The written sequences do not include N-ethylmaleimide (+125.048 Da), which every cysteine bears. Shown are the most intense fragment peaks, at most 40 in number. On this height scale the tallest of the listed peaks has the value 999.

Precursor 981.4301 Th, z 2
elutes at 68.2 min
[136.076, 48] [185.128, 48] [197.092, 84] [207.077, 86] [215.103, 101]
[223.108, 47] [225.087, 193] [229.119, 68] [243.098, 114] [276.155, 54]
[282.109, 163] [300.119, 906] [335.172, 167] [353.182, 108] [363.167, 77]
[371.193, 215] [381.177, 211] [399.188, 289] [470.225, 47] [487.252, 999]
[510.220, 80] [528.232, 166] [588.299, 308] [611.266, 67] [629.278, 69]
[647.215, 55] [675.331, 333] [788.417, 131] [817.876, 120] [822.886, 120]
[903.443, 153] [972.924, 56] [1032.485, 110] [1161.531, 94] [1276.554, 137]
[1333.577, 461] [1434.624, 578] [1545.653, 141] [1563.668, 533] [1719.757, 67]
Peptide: [Acetyl]-EAGVETGDEEDLSTPNEK, 0.45
Neutral mass: 1960.846 Da
What each peak is:
a(2) 215.10
b(2)-H2O 225.09
internal VE 229.12
b(2) 243.10
y(2) 276.16
b(3)-H2O 282.11
b(3) 300.12
a(4) 371.19
b(4)-H2O 381.18
b(4) 399.19
y(4)-NH3 470.23
y(4) 487.25
b(5)-H2O 510.22
b(5) 528.23
y(5) 588.30
b(6)-H2O 611.27
b(6) 629.28
y(6) 675.33
y(7) 788.42
y(8) 903.44
y(9) 1032.49
y(10) 1161.53
y(11) 1276.55
y(12) 1333.58
y(13) 1434.62
y(14)-H2O 1545.65
y(14) 1563.67
y(16) 1719.76

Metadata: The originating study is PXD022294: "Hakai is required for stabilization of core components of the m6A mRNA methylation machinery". The material is from Drosophila melanogaster. Recorded for this sample: strain: S2R+; material: cells; silac mix: Hakai knockdown (heavy) vs lacZ control knockdown (light), forward. Cleavage enzyme: trypsin. Fragment spectra were generated by HCD and measured on Q Exactive Plus.